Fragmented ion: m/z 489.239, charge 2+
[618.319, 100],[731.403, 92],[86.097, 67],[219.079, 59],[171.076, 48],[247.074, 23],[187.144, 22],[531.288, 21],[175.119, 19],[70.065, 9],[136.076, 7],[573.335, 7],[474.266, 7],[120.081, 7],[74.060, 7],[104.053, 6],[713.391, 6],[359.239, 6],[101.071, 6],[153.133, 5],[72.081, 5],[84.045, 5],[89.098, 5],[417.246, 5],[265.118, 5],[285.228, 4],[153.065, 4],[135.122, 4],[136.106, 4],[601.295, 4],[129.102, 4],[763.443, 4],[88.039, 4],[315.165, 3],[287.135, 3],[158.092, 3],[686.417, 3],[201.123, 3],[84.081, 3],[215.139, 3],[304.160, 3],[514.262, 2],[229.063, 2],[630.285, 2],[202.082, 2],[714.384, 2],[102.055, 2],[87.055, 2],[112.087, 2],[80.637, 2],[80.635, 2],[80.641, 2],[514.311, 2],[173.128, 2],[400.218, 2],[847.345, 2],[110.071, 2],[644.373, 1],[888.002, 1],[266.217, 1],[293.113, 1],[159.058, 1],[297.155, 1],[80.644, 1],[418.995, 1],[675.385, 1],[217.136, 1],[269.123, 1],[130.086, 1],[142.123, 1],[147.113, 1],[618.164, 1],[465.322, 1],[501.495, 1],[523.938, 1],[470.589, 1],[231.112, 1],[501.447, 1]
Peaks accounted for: y1 +R (175.119) | y2 +E (304.160) | y3 +L (417.246) | y4 +N (531.288) | y5 +S (618.319) | y6 +L (731.403) | b2 +DM (247.074) | y1-NH3 (158.092) | y2-NH3 (287.135) | y3-NH3 (400.218) | y4-NH3 (514.262) | y5-NH3 (601.295) | y6-H2O (713.391) | b2-H2O (229.063) | a1 (88.039) | a2 (219.079) | internal LS-CO (173.128) | internal LS (201.123) | internal SN (202.082) | internal LSN-H2O (297.155) | internal LSN (315.165) | imm(E-H2O) (84.045) | imm(L/I) (86.097) | imm(N) (87.055) | imm(E) (102.055) | imm(M) (104.053) | imm(R-NH3) (112.087)
First choice: DMLSNLER
Posterior probability: 0.99
Modifications: none | Elemental formula: C39H68N12O15S | Cleavages seen: 6 of 7
Probable co-eluting peptide: EYLVDLAR/2 at m/z 489.77, with b2 (293.113) | y3 (359.239) | y4 (474.266) | y5 (573.335) | y6 (686.417)

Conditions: This sample is of Schistosoma mansoni origin. Recorded for this sample: material: esophageal fragment of adult worm; time: adult, 45 days after mouse infection. The sample was digested using trypsin. Note that the instrument was Q Exactive HF.